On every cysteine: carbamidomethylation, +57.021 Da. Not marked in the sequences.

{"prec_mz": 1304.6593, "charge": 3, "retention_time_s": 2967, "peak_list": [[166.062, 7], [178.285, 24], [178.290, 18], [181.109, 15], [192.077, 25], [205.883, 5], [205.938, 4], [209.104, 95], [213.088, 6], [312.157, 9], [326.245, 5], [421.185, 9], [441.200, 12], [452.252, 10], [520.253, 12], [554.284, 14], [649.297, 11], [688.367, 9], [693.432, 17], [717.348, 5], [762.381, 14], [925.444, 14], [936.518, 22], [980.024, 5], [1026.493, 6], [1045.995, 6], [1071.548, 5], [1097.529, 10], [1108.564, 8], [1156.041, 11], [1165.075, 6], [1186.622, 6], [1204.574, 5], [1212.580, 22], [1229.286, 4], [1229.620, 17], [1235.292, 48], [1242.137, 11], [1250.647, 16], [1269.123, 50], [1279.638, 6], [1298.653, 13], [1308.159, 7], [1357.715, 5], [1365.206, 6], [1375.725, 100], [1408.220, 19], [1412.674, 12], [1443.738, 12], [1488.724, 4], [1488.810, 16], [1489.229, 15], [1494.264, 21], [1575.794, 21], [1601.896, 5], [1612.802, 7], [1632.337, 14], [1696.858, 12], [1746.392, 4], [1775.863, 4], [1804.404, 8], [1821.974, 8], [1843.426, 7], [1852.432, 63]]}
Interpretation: AHPDVELYTASIDQGLNEHGYIIPGLGDAGDKIFGTK
ID confidence: 99%
Alternatives: -
PTMs: none; Formula: C175H267N45O57; Calculated monoisotopic mass: 3910.9377 Da; Precursor mass error: +4.7 ppm; Intensity explained: 86%; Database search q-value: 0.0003; Protein's organism: Escherichia coli; Precursor neutral mass: 3910.956 Da
Peak annotations:
* 181.109 = a2+
* 209.104 = b2+
* 213.088 = internal-PD
* 312.157 = internal-PDV
* 421.185 = b4+
* 441.200 = internal-PDVE
* 452.252 = y4+
* 520.253 = b5+
* 554.284 = internal-PDVEL
* 649.297 = b6+
* 688.367 = y14++
* 693.432 = y6+
* 717.348 = internal-PDVELY
* 762.381 = b7+
* 925.444 = b8+
* 936.518 = y9+
* 980.024 = y19++
* 1026.493 = b9+
* 1045.995 = b19++
* 1097.529 = b10+
* 1108.564 = y11+
* 1156.041 = b21++
* 1186.622 = y23++
* 1212.580 = b22++
* 1235.292 = y35+++
* 1242.137 = y24-NH3++
* 1250.647 = y24++
* 1269.123 = b23++
* 1279.638 = b12-H2O+
* 1298.653 = precursor-H2O+++
* 1308.159 = y25++
* 1357.715 = y14-H2O+
* 1375.725 = y14+
* 1408.220 = y27++
* 1412.674 = b13+
* 1443.738 = y28++
* 1488.724 = b28++
* 1488.810 = y15+
* 1489.229 = b28++ 13C
* 1494.264 = y29++
* 1575.794 = y30++
* 1601.896 = y16+
* 1632.337 = y31++
* 1696.858 = y32++
* 1746.392 = y33++
* 1804.404 = b34++
* 1821.974 = y18+
* 1843.426 = y35-H2O++
* 1852.432 = y35++

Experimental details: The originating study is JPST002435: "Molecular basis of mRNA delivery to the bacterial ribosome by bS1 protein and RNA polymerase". The sample analysed here came from Escherichia coli. The sample: fraction: peptide SEC fraction 5. Proteolysis was carried out with trypsin. The instrument was Orbitrap Fusion Lumos, and the fragmentation method was HCD.